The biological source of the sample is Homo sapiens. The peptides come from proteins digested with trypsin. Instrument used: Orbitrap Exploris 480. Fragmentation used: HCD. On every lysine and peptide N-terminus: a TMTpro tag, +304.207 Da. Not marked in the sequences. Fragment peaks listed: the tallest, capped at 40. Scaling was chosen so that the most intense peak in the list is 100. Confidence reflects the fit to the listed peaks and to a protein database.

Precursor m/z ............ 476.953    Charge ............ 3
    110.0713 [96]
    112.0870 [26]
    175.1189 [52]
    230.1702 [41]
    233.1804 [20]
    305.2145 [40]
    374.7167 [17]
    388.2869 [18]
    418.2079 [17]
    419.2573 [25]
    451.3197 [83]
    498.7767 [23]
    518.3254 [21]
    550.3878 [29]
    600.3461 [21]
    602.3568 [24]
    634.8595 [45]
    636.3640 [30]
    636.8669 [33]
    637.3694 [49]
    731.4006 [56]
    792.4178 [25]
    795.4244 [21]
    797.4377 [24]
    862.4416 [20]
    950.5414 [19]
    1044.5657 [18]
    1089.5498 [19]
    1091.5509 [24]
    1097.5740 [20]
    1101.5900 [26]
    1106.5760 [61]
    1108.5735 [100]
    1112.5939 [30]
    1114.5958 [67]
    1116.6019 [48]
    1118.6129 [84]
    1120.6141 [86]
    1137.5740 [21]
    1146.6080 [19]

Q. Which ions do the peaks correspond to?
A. 451.3197 y1 +K, 550.3878 y2 +V, 374.7167 b4(2+), 602.3568 b3-NH3, 731.4006 b4-NH3, 862.4416 b5-NH3, 112.0870 Imm-R-NH3, 305.2145 cleaved tag

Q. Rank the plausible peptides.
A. TRGEMVK, probability 98%

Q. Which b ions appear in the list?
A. b4.